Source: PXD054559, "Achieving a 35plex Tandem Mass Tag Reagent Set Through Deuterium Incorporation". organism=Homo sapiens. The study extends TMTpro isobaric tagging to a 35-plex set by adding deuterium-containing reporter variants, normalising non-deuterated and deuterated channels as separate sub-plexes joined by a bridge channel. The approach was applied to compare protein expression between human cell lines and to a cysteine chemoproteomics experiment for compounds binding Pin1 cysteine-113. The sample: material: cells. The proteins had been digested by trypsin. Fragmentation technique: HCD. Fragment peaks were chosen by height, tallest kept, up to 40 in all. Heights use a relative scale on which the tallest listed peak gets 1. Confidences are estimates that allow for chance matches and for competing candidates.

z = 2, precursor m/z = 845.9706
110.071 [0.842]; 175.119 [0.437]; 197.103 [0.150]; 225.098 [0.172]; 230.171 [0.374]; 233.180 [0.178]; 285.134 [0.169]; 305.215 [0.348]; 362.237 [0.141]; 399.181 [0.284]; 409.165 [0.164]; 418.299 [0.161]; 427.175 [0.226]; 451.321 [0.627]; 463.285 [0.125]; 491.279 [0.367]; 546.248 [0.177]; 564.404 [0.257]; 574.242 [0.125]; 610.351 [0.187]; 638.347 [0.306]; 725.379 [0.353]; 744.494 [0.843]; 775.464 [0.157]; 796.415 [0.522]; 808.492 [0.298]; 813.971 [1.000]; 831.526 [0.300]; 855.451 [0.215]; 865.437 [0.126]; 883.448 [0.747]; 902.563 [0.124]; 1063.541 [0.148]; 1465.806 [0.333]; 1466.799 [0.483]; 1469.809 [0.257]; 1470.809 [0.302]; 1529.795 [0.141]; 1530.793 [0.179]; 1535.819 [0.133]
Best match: (tmtpro)-GEFSASPM(ox)LK(tmtpro) [99%]
PTMs: a TMTpro tag on the N-terminus, oxidation on M8 and a TMTpro tag on K10
Formula: C63[13C]14H125N13[15N]4O22S
Calculated monoisotopic mass: 1689.9257 Da
Precursor error: +0.6 ppm
Observed mass: 1689.927 Da
Stretches of unproven order: P7-M8
Ions assigned: 813.97: p-CH4SO²⁺ | 744.49: y4-CH4SO | 883.45: b6 | 451.32: y1 | 796.42: b5 | 491.28: b2 | 725.38: b4 | 305.22: tag ion | 638.35: b3 | 831.53: y5-CH4SO | 808.49: y4 | 564.40: y2 | 855.45: a6 | 610.35: a3 | 1063.54: b8-CH4SO | 362.24: b1 | 865.44: b6-H2O | 463.29: a2 | 902.56: y6-CH4SO